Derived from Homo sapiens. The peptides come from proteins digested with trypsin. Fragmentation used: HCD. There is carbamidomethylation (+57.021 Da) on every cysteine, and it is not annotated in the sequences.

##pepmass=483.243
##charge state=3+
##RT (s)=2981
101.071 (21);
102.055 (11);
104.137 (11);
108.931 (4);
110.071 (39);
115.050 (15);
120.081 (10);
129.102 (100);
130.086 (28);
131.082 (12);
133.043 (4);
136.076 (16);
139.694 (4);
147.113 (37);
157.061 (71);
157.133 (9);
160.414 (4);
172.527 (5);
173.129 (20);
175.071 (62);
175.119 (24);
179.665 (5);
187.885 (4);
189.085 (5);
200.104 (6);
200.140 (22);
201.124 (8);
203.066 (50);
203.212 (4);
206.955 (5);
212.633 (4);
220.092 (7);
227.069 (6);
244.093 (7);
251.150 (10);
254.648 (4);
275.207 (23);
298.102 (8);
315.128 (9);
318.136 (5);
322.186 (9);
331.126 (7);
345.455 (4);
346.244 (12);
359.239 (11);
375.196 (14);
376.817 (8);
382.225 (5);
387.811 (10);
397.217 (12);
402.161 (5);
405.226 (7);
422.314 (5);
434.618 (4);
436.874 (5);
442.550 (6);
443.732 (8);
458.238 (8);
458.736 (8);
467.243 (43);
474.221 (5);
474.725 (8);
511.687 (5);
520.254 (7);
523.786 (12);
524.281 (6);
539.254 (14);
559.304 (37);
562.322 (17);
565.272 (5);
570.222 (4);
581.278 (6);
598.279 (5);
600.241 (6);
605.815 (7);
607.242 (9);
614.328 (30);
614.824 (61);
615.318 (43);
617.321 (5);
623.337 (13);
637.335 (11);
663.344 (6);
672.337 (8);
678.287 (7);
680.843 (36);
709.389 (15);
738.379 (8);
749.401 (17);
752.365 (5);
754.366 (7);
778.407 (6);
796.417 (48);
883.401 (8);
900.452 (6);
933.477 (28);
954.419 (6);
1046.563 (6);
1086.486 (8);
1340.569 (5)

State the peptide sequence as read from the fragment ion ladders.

Neutral precursor mass: 1446.707 Da, from m/z 483.243 at charge 3+.

y series, C-terminal end first, starting from the mass of water plus a proton (19.018):
y1 147.113: +128.095 = K
y2 275.207: +128.094 = K
y3 346.244: +71.037 = A
y5 562.322: +216.078 = perhaps D + T, or E + S (order unknown)
y6 709.389: +147.067 = F
y7 796.417: +87.028 = S
y8 933.477: +137.060 = H
y9 1046.563: +113.086 = L/I
Step from the final y ion to the whole peptide (MH+): 401.15 = a gap, not read here

From the N-terminus, the b series, with one proton (1.007) as its origin:
b2 203.066: +202.059 = perhaps A + M, or D + S (order unknown)
b3 331.126: +128.060 = Q
b4 402.161: +71.035 = A

These steps get as far as {202.059}QALHSF{216.078}AKK, leaving the gaps open. L is written for L/I.

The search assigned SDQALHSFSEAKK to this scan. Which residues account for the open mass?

SD weighs 202.059, for the gap of 202.059.
SE weighs 216.075, for the gap of 216.078.
Total: 1446.710 Da calculated, 1446.707 Da from the precursor.

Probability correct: 99%
Peak labels: Imm-Q = 101.071; Imm-E = 102.055; Imm-H = 110.071; Imm-F = 120.081; y1-18 = 129.102; y1-17 = 130.086; y1 = 147.113; a2 = 175.071; int. QA = 200.104; int. AK = 200.140; b2 = 203.066; int. DQ = 244.093; int. LH = 251.150; y2 = 275.207; int. DQA = 315.128; int. ALH = 322.186; b3 = 331.126; y3 = 346.244; b4 = 402.161; y8-18^2 = 458.238; y8-17^2 = 458.736; y8^2 = 467.243; y9^2 = 523.786; y10^2 = 559.304; y5 = 562.322; y11-18^2 = 614.328; y11-17^2 = 614.824; y11^2 = 623.337; y12-17^2 = 672.337; y12^2 = 680.843; y6 = 709.389; y7-18 = 778.407; y7 = 796.417; y8 = 933.477; y9 = 1046.563